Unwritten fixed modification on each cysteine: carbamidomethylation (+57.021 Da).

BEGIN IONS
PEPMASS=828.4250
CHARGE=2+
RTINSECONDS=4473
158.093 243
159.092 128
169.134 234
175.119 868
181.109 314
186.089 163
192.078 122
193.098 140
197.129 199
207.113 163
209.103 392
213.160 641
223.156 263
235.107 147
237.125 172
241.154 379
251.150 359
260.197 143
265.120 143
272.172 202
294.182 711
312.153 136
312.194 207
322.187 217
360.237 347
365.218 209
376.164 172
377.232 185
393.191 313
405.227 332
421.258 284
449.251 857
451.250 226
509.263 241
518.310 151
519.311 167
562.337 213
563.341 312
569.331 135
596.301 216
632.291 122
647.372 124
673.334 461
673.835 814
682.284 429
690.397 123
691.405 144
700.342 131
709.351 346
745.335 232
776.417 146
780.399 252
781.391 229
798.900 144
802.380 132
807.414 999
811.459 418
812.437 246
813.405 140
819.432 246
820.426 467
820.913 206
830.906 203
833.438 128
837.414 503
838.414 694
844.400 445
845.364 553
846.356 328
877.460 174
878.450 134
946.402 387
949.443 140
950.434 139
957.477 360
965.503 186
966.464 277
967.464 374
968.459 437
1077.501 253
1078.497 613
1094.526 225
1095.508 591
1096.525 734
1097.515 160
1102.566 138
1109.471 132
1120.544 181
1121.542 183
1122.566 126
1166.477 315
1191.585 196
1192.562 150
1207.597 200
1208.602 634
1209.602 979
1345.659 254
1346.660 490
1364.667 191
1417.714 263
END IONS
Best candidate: (+26)-TLAHLQEGPSSGSAFK
Probability: 80%
Interpreted peaks: 213.160 = a2, 241.154 = b2, 294.182 = y2, 312.194 = b3, 322.187 = internal-LAH, 365.218 = y3, 421.258 = a4, 449.251 = b4, 509.263 = y5, 562.337 = b5, 596.301 = y6, 673.334 = b14-NH3^2, 690.397 = b6, 780.399 = y8, 819.432 = b7, 837.414 = y9, 949.443 = y10-NH3, 966.464 = y10, 1077.501 = y11-NH3, 1094.526 = y11, 1207.597 = y12, 1345.659 = b14-NH3

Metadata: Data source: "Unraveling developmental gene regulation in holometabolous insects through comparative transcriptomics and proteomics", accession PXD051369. The biological material was derived from Bombyx mori. Sample details: material: whole animal; time: egg, freshly laid (white); stage: egg. The protein sample was treated with trypsin for digestion. The peptide ions were fragmented by HCD; the mass spectrometer was Orbitrap Exploris 480.